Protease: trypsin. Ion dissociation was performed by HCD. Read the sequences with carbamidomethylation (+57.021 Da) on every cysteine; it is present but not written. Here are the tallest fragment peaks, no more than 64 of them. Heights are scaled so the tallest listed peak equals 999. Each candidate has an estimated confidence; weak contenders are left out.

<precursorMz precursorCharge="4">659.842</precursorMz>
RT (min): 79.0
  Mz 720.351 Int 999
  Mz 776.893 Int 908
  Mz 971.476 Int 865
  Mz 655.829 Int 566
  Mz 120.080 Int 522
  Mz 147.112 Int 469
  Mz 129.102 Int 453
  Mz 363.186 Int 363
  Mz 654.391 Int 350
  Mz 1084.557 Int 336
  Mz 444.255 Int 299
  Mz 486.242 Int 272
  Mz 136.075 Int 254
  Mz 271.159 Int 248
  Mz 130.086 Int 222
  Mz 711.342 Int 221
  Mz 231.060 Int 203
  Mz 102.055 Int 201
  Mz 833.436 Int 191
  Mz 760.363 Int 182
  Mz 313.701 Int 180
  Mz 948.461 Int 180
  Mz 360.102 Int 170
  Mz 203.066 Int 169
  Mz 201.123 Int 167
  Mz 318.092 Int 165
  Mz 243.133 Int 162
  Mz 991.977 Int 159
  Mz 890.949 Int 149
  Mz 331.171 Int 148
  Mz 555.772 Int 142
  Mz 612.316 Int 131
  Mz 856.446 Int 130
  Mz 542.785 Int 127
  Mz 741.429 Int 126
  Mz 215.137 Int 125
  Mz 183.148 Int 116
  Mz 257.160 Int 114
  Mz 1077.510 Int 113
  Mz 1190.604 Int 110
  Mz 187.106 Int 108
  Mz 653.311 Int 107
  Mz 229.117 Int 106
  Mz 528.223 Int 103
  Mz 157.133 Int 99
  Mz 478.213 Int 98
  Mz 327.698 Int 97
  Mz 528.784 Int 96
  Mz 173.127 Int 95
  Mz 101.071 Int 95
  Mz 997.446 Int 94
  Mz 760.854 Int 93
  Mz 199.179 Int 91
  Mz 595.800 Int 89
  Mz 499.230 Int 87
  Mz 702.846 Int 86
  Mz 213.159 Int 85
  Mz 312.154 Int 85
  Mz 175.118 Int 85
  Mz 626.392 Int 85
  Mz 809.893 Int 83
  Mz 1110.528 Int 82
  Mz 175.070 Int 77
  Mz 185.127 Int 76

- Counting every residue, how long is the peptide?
  A total of 23 residues.

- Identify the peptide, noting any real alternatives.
  SSRLPLSDDLLESLLSRFEDSEK
Confidence: 99%

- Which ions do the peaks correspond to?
  147.112 [y1], 363.186 [y3], 478.213 [y4], 997.446 [y8], 499.230 [y8^2], 1110.528 [y9], 555.772 [y9^2], 612.316 [y10^2], 655.829 [y11^2], 720.351 [y12^2], 776.893 [y13^2], 833.436 [y14^2], 890.949 [y15^2], 948.461 [y16^2], 991.977 [y17^2], 175.070 [b2], 331.171 [b3], 444.255 [b4], 271.159 [b5^2], 654.391 [b6], 327.698 [b6^2], 741.429 [b7], 856.446 [b8], 971.476 [b9], 486.242 [b9^2], 1084.557 [b10], 542.785 [b10^2], 129.102 [y1-H2O], 130.086 [y1-NH3], 711.342 [y12-H2O^2], 626.392 [a6], 173.127 [internal LS-CO], 201.123 [internal LS], 203.066 [internal SD], 215.137 [internal LE-CO], 229.117 [internal DL], 231.060 [internal DD], 243.133 [internal LE], 318.092 [internal SDD], 102.055 [E immonium], 120.080 [F immonium]

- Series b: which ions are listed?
  b2, b3, b4, b5, b6, b7, b8, b9 and b10.

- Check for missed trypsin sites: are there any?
  The count is 2, after R3 and R17.

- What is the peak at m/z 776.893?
  Peak m/z 776.893 -> y13^2: the last 13 residues (LESLLSRFEDSEK), charge 2+.

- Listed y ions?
  y1, y3, y4, y8, y9, y10, y11, y12, y13, y14, y15, y16 and y17.